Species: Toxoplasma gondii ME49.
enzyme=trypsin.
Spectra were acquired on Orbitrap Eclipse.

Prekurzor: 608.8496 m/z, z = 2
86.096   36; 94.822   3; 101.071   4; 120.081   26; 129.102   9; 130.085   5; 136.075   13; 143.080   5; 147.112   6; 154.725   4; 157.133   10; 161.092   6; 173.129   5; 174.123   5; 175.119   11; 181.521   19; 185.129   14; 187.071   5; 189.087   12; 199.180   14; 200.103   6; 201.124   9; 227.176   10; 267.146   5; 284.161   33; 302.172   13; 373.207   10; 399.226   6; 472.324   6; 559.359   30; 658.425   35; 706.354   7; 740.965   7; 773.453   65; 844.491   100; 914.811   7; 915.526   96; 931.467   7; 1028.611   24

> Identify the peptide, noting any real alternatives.
1. TSLAADVSAILR [99%]

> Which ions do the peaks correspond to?
mz,ion
86.096,L/I immonium
143.080,internal-AA
157.133,internal-LA-CO
161.092,a2
173.129,internal-SL-CO
175.119,y1
185.129,internal-LA
187.071,internal-AD
189.087,b2
199.180,internal-IL-CO
201.124,internal-SL
227.176,internal-IL
284.161,b3-H2O
302.172,b3
373.207,b4
472.324,y4
559.359,y5
658.425,y6
773.453,y7
844.491,y8
915.526,y9
1028.611,y10

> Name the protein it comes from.
RNA pseudouridine synthase superfamily protein (TGME49_306660, S8EVM2), residues 2933 to 2944.

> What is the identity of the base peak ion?
At m/z 844.491 the ion is y8, which denotes the last 8 residues (ADVSAILR), charge 1+.

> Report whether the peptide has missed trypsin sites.
Missed cleavages: none.